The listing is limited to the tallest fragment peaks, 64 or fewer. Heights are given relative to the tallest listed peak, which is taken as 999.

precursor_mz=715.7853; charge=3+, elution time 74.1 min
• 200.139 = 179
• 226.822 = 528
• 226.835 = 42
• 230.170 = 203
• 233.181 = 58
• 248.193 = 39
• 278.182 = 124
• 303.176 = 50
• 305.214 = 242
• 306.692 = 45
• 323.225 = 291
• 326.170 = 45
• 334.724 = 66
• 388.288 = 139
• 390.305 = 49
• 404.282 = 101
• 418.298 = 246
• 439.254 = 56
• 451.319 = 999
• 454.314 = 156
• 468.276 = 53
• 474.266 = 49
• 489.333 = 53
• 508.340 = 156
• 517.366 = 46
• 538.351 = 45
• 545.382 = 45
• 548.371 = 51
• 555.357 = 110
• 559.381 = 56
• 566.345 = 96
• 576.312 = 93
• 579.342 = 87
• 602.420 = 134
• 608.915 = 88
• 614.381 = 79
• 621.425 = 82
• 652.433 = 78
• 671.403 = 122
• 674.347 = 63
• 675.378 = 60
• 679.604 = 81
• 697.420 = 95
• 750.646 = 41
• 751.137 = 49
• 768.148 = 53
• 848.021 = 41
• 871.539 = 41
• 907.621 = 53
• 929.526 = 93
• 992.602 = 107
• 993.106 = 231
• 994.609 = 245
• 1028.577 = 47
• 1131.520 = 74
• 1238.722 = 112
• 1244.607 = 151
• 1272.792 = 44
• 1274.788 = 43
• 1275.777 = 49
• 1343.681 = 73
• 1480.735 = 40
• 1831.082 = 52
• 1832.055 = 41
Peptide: [TMTpro]-VAK[TMTpro]PLVSYIDK[TMTpro] - 99%
PTMs: a TMTpro tag on the N-terminus, a TMTpro tag on K3 and a TMTpro tag on K11
Molecular formula: C82[13C]21H172N16[15N]6O25
Theoretical neutral mass: 2144.3391 Da
Explained intensity: 30%
Bond coverage: 7 of 10
Residues whose order the peaks leave open: A2-K3, P4-L5, Y8-I9
Interpreted peaks: y1 at 451.319; cleaved tag at 305.214; b3(2+) at 454.314; y8 at 1238.722; b1 at 404.282; y2 at 566.345; y5 at 929.526; b6(2+) at 608.915; b7(2+) at 652.433; b5(2+) at 559.381; b3 at 907.621; y10(2+) at 871.539; b10(2+) at 848.021

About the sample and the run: Protease for the digest: trypsin. Spectrometer: Orbitrap Fusion Lumos.